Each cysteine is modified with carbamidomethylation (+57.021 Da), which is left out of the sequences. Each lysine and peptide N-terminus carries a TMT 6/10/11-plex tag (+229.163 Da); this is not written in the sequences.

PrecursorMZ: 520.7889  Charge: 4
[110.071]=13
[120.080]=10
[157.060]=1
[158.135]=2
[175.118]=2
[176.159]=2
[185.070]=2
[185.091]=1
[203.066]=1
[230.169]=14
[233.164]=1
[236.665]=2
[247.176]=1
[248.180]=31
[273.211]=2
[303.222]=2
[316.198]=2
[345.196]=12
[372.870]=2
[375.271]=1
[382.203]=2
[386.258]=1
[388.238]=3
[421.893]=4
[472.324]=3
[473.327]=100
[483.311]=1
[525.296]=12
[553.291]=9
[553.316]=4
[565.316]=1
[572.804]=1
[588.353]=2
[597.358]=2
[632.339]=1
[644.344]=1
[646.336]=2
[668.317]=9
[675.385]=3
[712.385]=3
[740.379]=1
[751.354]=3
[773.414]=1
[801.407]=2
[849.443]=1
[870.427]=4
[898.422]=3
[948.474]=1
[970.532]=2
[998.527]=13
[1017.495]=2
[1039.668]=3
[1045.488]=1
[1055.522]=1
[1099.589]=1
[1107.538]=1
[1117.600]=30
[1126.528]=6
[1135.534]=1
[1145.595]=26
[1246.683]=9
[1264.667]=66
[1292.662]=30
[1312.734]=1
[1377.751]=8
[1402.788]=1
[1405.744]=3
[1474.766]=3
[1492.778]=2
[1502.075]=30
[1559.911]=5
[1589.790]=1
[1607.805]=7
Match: not identified
Precursor neutral mass: 2079.126 Da

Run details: Species of origin: Nematostella vectensis. Sample details: material: decellularized mesoglea (extracellular matrix). The digesting enzyme was trypsin. Instrument of acquisition: Q Exactive.